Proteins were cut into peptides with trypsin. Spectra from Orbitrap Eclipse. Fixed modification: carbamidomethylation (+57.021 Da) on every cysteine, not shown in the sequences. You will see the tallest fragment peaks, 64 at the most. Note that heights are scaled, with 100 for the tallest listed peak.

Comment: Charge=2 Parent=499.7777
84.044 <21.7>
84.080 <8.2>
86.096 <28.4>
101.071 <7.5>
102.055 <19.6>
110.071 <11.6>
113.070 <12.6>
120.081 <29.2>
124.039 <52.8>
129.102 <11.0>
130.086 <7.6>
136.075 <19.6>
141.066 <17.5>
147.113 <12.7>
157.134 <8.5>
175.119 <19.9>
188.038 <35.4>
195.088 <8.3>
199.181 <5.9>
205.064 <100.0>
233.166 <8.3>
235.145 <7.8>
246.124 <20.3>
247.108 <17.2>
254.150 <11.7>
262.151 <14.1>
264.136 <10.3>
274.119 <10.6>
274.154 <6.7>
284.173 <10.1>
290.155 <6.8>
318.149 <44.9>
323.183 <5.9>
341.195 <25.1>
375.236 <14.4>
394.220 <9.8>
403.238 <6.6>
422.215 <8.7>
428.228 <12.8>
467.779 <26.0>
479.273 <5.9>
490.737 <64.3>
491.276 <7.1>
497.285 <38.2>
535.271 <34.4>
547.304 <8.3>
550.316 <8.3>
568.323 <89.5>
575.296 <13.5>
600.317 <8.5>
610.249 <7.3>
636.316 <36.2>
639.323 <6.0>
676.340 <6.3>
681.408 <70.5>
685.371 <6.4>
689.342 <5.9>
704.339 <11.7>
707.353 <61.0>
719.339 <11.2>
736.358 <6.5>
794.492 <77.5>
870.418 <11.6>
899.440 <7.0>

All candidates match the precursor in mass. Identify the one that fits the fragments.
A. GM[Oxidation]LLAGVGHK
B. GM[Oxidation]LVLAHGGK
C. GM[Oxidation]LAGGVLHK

Candidate A, GM[Oxidation]LLAGVGHK. The number of matched b and y ions is 9 for A, 5 for B and 6 for C.

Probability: 99%
Ions assigned: b2 (205.064); y6 (568.323); y8 (794.492); y7 (681.408); b3 (318.149); y5 (497.285); imm L/I (86.096); precursor-CH4SO(2+) (467.779); y3 (341.195); b2-CH4SO (141.066); y1 (147.113); b3-CH4SO (254.150); imm H (110.071); y1-H2O (129.102); y2 (284.173); imm K-NH3 (84.080); y1-NH3 (130.086); a3 (290.155); y3-H2O (323.183)